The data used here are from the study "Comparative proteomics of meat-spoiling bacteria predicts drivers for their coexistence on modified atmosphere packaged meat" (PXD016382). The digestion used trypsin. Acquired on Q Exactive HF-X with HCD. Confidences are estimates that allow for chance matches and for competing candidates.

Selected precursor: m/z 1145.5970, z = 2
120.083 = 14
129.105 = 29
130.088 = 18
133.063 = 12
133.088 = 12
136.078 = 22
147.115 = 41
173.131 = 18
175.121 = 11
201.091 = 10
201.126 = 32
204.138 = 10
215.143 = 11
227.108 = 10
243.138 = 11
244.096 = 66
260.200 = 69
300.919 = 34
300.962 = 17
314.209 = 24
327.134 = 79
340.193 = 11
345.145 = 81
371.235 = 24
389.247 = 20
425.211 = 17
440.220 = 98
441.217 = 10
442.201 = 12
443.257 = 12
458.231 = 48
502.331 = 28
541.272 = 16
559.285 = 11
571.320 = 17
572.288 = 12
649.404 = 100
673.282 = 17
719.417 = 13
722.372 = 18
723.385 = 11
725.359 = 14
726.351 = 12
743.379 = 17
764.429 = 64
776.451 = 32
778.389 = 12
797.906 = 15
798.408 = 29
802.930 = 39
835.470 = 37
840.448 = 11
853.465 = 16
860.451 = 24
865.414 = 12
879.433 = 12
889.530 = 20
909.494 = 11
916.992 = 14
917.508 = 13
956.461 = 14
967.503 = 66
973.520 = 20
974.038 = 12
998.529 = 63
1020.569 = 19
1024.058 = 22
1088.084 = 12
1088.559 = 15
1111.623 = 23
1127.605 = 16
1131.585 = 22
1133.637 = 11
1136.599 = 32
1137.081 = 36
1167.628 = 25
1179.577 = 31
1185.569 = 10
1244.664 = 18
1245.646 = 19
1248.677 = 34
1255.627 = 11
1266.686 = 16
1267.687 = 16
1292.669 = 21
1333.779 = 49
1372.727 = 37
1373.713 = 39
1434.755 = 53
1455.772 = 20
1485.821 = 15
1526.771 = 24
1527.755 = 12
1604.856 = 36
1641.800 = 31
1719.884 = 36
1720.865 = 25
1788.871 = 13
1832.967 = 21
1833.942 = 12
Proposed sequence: DQTIIDGLGEHIYAN[Deamidated]FLELK 99%
Mass error: +11.6 ppm; Explained intensity: 59%; Backbone bonds with an ion: 17 of 19; Species: Brochothrix thermosphacta; Observed mass: 2289.179 Da; Residues whose order the peaks leave open: G7-L8, G9-E10
Fragment matches:
ion	m/z
Imm-F	120.083
y1-H2O	129.105
y1-NH3	130.088
Imm-Y	136.078
y1	147.115
TI internal	215.143
LE internal	243.138
b2	244.096
y2	260.200
b3-H2O	327.134
b3	345.145
y3-H2O	371.235
y3	389.247
b4-H2O	440.220
TIID internal	443.257
b4	458.231
y4	502.331
b5	571.320
y5	649.404
b7-H2O	725.359
y6	764.429
y14(2+)	802.930
y7	835.470
y15(2+)	860.451
y16(2+)	916.992
y17(2+)	973.520
y8	998.529
y18(2+)	1024.058
y19(2+)	1088.084
y9	1111.623
prec-H2O(2+)	1136.599
prec-NH3(2+)	1137.081
b11	1179.577
y10	1248.677
b12	1292.669
y12	1434.755
b14	1526.771
y14	1604.856
b15	1641.800
y15	1719.884
b16	1788.871
y16	1832.967